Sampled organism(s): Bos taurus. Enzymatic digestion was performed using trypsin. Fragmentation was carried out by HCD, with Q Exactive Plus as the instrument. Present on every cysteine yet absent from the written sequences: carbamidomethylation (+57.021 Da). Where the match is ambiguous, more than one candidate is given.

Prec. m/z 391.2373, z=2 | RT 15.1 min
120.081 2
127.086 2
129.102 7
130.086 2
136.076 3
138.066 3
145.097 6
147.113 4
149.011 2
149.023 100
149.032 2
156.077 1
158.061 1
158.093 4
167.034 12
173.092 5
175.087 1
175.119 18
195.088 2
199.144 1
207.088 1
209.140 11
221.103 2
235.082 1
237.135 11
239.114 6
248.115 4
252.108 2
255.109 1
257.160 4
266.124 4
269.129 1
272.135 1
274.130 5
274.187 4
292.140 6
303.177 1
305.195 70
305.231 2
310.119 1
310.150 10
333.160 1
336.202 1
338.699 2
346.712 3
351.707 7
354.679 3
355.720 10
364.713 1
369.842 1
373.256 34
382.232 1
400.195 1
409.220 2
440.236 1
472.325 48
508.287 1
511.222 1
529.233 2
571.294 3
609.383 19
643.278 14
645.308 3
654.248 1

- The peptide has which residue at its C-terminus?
  Arginine (R).

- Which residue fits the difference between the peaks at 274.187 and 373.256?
  The difference is 99.069, which corresponds to valine (V), residue mass 99.068.

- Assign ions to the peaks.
  175.119 (y1) | 274.187 (y2) | 373.256 (y3) | 472.325 (y4) | 609.383 (y5) | 305.195 (y5++) | 355.720 (y6++) | 173.092 (b2) | 310.150 (b3) | 409.220 (b4) | 508.287 (b5) | 158.093 (y1-NH3) | 257.160 (y2-NH3) | 346.712 (y6-H2O++) | 292.140 (b3-H2O) | 145.097 (a2) | 382.232 (precursor-H2O++) | 199.144 (int VV) | 209.140 (int HV-CO) | 221.103 (int TH-H2O) | 237.135 (int HV) | 239.114 (int TH) | 336.202 (int HVV)

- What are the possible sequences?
  ATHVVVR, probability 99%

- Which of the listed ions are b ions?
  b2, b3, b4 and b5.